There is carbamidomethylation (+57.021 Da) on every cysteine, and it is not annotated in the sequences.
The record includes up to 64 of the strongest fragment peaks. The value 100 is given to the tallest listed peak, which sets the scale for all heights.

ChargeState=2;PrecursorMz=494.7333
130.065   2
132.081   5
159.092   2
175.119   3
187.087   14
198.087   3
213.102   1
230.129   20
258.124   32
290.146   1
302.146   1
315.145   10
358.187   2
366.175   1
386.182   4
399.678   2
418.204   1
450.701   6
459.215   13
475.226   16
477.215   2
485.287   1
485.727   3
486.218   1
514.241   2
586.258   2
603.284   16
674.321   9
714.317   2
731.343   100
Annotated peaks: 175.119 is y1 +R; 290.146 is y2 +D; 418.204 is y3 +Q; 475.226 is y4 +G; 603.284 is y5 +Q; 302.146 is y5++; 674.321 is y6 +A; 731.343 is y7 +G; 366.175 is y7++; 459.215 is y8++ +W; 258.124 is b2 +AW; 315.145 is b3 +G; 386.182 is b4 +A; 514.241 is b5 +Q; 586.258 is y5-NH3; 714.317 is y7-NH3; 450.701 is y8-NH3++; 230.129 is a2; 358.187 is a4; 485.727 is precursor-H2O++; 486.218 is precursor-NH3++; 159.092 is W immonium
Likeliest peptide: AWGAQGQDR
Est. probability: 0.99
PTMs: none
Chemical formula: C41H61N15O14
Error: -0.2 ppm
Cleavages seen: 8 of 8
Observed mass: 987.452 Da
Order not shown by the fragments: none

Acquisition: Sample conditions: run type: standard. Method used for fragmentation: HCD. Origin: chemical peptide synthesis.